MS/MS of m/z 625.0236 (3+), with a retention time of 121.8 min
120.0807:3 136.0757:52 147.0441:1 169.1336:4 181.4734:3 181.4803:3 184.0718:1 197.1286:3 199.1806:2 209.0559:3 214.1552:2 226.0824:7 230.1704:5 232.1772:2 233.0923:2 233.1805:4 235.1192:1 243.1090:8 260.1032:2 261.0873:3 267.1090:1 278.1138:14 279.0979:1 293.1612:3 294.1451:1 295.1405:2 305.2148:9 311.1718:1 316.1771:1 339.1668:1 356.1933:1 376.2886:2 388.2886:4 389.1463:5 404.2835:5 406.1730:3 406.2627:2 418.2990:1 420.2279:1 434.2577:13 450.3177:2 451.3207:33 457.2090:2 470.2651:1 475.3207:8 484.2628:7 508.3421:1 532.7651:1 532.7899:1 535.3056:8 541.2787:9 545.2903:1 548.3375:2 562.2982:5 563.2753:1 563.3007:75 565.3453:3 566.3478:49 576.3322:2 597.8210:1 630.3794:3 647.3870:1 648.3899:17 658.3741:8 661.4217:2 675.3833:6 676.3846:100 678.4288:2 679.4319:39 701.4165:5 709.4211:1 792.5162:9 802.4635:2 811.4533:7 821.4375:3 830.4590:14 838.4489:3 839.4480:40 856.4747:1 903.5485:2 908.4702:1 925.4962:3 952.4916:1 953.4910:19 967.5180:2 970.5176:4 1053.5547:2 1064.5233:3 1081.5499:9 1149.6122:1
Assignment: (+304.21)-EEIYNQLLDK(+304.21) 99%
Mods: a TMTpro tag on the N-terminus and a TMTpro tag on K10; Molecular formula: C72[13C]14H139N15[15N]4O26; Theoretical neutral mass: 1872.0490 Da; Precursor error: -0.0 ppm; Explained intensity: 76%; Cleavages seen: 9 of 9; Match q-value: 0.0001; Species: Mus musculus; Neutral mass: 1872.049 Da
Assigned peaks: 136.0757 = imm Y, 243.1090 = internal NQ, 278.1138 = internal YN, 305.2148 = intact tag, 356.1933 = internal NQL, 406.1730 = internal YNQ, 406.2627 = a1+, 434.2577 = b1+, 451.3207 = y1+, 470.2651 = internal QLLD, 535.3056 = a2+, 545.2903 = b2-H2O+, 548.3375 = y2-H2O+, 563.3007 = b2+, 566.3478 = y2+, 648.3899 = a3+, 658.3741 = b3-H2O+, 661.4217 = y3-H2O+, 676.3846 = b3+, 679.4319 = y3+, 792.5162 = y4+, 811.4533 = a4+, 821.4375 = b4-H2O+, 839.4480 = b4+, 903.5485 = y5-NH3+, 925.4962 = a5+, 953.4910 = b5+, 1053.5547 = a6+, 1064.5233 = b6-NH3+, 1081.5499 = b6+

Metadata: Species in the dataset: Homo sapiens and Mus musculus. Recorded for this sample: run type: fraction series; material: hippocampus; tmt channels: wild type and Crbn knockout mice (4 each); fraction: 7. The protease used was trypsin. The instrument was Orbitrap Eclipse, and the fragmentation method was HCD.